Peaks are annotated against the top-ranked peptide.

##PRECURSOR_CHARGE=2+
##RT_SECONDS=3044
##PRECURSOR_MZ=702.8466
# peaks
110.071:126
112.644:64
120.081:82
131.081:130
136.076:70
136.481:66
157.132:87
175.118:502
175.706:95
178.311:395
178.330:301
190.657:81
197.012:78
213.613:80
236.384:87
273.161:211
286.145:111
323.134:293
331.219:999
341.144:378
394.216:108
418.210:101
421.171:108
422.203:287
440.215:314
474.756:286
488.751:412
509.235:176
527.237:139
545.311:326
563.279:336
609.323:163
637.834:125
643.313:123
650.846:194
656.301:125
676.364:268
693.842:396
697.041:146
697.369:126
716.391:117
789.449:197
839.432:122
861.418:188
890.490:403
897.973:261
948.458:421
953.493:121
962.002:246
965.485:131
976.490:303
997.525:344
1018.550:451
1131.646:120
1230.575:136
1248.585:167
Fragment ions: 175.118 = y1; 331.219 = y2; 545.311 = y4; 965.485 = y8; 341.144 = b4; 440.215 = b5; 527.237 = b6; 1230.575 = b12; 643.313 = y5-NH3; 861.418 = y7-NH3; 948.458 = y8-NH3; 323.134 = b4-H2O; 422.203 = b5-H2O; 509.235 = b6-H2O; 656.301 = b7-H2O; 693.842 = precursor-H2O²⁺; 421.171 = internal SFAD; 120.081 = F immonium
Potential peptides:
1) (-17.03)-QAGTVSFADVDRR	99%
Mods: cyclisation to pyroglutamate on the N-terminus | Elemental formula: C59H93N19O21 | Explained intensity: 42% | Bonds covered: 6 of 12 | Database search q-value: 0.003 | Residues whose order the peaks leave open: Q1-T4, F7-D9, V10-D11
Likely interfering peptide: LAQSDRPAHIQTLISSVDR (3+), giving 563.279 = y5; 676.364 = y6; 789.449 = y7; 839.432 = b8; 890.490 = y8; 976.490 = b9; 1018.550 = y9

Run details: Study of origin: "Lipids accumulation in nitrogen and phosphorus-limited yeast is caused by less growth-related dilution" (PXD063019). The study's record names Yarrowia lipolytica and Rhodotorula toruloides. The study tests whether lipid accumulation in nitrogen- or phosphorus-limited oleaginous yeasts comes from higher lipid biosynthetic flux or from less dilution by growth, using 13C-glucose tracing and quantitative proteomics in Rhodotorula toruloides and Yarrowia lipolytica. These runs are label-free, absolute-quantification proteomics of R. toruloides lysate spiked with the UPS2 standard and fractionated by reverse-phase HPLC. The proteins underwent trypsin digestion. The fragments were produced by HCD.